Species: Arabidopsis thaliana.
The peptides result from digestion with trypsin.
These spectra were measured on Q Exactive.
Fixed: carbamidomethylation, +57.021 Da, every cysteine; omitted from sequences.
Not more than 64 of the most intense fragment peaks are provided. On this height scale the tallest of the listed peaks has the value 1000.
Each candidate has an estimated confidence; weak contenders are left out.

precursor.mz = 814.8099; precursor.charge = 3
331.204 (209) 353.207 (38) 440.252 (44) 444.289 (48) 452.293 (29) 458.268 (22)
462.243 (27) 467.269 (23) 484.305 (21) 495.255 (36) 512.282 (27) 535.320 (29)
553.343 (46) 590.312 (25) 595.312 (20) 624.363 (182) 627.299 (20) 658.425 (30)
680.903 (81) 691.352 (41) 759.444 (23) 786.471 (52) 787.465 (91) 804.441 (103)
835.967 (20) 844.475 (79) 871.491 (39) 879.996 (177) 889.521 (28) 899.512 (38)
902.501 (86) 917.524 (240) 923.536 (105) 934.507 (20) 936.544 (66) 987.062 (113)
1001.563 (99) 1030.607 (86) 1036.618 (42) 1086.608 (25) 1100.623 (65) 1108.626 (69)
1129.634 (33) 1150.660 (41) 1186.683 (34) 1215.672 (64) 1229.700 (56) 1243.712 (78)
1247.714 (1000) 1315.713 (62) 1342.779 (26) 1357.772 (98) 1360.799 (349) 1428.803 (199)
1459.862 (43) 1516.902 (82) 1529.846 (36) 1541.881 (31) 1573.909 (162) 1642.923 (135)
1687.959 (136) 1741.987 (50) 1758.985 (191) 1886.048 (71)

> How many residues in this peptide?
24 amino acid residues.

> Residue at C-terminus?
That is lysine (K).

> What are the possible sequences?
1. LLGSVTIANGGVLPNIHQTLLPSK (confidence 99%)

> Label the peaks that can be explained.
* 1247.71 = y11
* 1360.80 = y12
* 1758.99 = y17
* 624.36 = y11++
* 880.00 = y17++
* 1573.91 = y15
* 1687.96 = y16
* 987.06 = y19++
* 923.54 = y8
* 787.47 = y15++
* 1516.90 = y14
* 680.90 = y12++
* 844.48 = y16++
* 1886.05 = b19
* 1108.63 = y22++
* 936.54 = y18++
* 1229.70 = y11-H2O
* 786.47 = y7
* 1741.99 = y17-NH3
* 444.29 = y4
* 553.34 = b6-H2O
* 1459.86 = y13
* 1036.62 = y9
* 1150.66 = y10
* 691.35 = internal PNIHQT
* 871.49 = y17-NH3++
* 658.43 = y6
* 452.29 = b5-H2O
* 1342.78 = y12-H2O
* 835.97 = y16-NH3++
* 934.51 = b19-H2O++

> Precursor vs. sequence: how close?
The computed m/z is 814.8075; the error is therefore +3.0 ppm.